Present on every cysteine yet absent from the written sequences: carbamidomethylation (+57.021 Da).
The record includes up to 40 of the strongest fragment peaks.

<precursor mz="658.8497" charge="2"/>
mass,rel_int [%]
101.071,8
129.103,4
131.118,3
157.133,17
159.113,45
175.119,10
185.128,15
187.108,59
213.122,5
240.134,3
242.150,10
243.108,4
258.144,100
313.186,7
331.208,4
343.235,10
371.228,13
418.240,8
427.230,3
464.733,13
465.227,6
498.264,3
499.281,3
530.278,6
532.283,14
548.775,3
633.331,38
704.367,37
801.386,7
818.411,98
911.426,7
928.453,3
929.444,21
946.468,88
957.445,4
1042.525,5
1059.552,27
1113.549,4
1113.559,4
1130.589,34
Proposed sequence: SVALQNATNSGVR, confident
Modifications: none; Chemical formula: C53H93N19O20; Calculated mass: 1315.6844 Da; Mass error: +0.3 ppm; Matched intensity: 95%; Backbone bonds with an ion: 10 of 12; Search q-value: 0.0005; Source protein: Vacuolar protein sorting-associated protein 45 homolog (VPS45, O49048); Protein positions: 525-537; Species: Arabidopsis thaliana; Residues the ladder does not order: S1-V2, G11-V12
What each peak is: 258.144 is b3, 818.411 is y8, 946.468 is y9, 187.108 is b2, 159.113 is a2, 633.331 is y6, 704.367 is y7, 1130.589 is y11, 1059.552 is y10, 929.444 is y9-NH3, 157.133 is internal AL-CO, 185.128 is internal AL, 532.283 is y5, 371.228 is b4, 464.733 is y9-H2O^2, 242.150 is internal LQ, 343.235 is a4, 175.119 is y1, 418.240 is y4, 101.071 is Imm-Q, 801.386 is y8-NH3, 313.186 is internal ALQ, 465.227 is y9-NH3^2, 530.278 is y10^2, 1042.525 is y10-NH3, 331.208 is y3, 1113.559 is y11-NH3, 243.108 is internal QN, 240.134 is b3-H2O, 427.230 is internal ALQN, 928.453 is y9-H2O

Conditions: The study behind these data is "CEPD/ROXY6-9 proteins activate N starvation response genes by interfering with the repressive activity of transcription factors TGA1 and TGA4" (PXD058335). The origin of the sample is Arabidopsis thaliana. Sample conditions: strain: Col-0; material: root; treatment: biotin 150 µM, 1 h; extract: streptavidin pull-down of biotinylated proteins. The protease used was trypsin. Which instrument? Q Exactive HF. Charge deconvolution was applied to those fragments whose charge was readable.